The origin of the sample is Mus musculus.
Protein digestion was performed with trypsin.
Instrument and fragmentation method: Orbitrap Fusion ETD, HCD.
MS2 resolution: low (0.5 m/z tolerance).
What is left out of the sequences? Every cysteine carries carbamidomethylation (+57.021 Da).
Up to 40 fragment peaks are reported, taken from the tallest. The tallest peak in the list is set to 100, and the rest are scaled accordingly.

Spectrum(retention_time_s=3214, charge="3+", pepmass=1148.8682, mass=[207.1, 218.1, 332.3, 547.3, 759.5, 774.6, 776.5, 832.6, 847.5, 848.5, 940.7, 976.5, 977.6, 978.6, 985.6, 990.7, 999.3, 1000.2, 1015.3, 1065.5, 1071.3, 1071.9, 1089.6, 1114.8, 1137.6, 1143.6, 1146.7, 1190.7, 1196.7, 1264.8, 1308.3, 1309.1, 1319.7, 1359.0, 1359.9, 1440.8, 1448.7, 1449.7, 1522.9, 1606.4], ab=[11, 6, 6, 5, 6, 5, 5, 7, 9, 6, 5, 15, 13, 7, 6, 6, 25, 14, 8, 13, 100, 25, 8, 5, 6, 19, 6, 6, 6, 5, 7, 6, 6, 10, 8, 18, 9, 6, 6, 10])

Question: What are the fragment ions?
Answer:
y2 +AK: 218.1
y5 +AEE: 547.3
y7 +TK: 776.5
y8 +A: 847.5
y9 +E: 976.5
y10 +I: 1089.6
y11 +T: 1190.7
y12 +E: 1319.7
y13 +E: 1448.7
y14(2+) +V: 774.6
y20(2+): 1146.7
y22(2+) +HV: 1264.8
y23(2+) +S: 1308.3
y24(2+) +T: 1359.0
y28(3+): 1071.3
b3 +SFP: 332.3
b17(2+): 999.3
y7-17: 759.5
y20-18(2+): 1137.6
b16-18(2+): 940.7
a2: 207.1
y8 M+1: 848.5

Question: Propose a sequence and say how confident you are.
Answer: SFPAYYTSHVQEEQTEVEETIEATKAEEAK
Confidence: confident

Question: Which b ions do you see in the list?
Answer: b3 and b17.